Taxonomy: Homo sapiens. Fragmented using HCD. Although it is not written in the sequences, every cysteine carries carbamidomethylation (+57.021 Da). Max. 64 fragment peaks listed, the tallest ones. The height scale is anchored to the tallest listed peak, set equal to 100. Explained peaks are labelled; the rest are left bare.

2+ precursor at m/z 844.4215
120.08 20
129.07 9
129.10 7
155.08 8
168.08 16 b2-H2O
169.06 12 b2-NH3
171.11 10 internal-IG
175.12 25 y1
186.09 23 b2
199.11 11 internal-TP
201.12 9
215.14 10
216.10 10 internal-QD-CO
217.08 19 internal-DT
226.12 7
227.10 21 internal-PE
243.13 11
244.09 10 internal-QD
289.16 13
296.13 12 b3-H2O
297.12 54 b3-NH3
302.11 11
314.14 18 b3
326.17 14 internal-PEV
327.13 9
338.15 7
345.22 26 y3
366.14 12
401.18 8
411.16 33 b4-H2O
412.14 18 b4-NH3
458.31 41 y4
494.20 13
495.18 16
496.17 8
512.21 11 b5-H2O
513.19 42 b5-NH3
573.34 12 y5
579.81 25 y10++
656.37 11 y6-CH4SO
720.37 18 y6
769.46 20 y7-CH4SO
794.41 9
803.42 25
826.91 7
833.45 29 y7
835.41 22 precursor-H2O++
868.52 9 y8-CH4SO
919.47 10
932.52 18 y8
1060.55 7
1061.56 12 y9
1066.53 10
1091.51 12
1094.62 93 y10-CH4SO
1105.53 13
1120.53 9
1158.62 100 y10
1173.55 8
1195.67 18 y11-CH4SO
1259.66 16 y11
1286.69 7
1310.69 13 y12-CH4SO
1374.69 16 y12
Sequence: QGQDTPEVLM[Oxidation]DIGLR
Confidence: 0.99
Mods: oxidation on M10 | Calculated mass: 1686.8247 Da | Error: +2.2 ppm | Matched intensity: 74% | From protein: Tyrosine-protein kinase receptor UFO (AXL, P30530) | Location: 372-386 | Observed mass: 1686.828 Da